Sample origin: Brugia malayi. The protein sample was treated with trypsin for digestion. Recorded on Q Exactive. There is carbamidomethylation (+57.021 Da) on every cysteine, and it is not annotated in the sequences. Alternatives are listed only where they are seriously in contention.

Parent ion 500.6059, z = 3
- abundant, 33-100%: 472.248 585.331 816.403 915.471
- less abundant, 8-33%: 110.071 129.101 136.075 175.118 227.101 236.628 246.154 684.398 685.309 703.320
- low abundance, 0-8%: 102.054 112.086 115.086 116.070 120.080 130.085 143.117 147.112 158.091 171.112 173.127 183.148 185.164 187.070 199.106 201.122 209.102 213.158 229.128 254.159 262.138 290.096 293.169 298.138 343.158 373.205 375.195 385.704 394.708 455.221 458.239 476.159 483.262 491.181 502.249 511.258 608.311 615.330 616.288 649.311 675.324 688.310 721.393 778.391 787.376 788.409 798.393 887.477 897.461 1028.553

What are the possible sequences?
KVGESDSIVLPEAR
Confidence in the match: 99%

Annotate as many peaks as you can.
102.05 is imm(E), 112.09 is imm(R-NH3), 158.09 is y1-NH3, 173.13 is internal SI-CO, 175.12 is y1, 185.16 is internal IV-CO, 187.07 is internal GE, 199.11 is b4-NH3++, 201.12 is internal SI, 213.16 is internal IV, 227.10 is internal PE, 229.13 is y2-NH3, 236.63 is y4++, 246.15 is y2, 290.10 is internal SDS, 293.17 is y5++, 298.14 is internal PEA, 343.16 is b7-H2O++, 375.20 is y3, 455.22 is y4-NH3, 458.24 is b9++, 472.25 is y4, 585.33 is y5, 608.31 is y11++, 616.29 is b6, 675.32 is a7, 684.40 is y6, 685.31 is b7-H2O, 703.32 is b7, 788.41 is a8, 798.39 is b8-H2O, 816.40 is b8, 887.48 is a9, 897.46 is b9-H2O, 915.47 is b9, 1028.55 is b10
Looks chimeric with: RPQEPIYLEPEK/3 at m/z 500.27, with 147.11 is y1, 254.16 is b2, 373.21 is y3, 502.25 is y4, 511.26 is b4, 615.33 is y5, 721.39 is b6, 778.39 is y6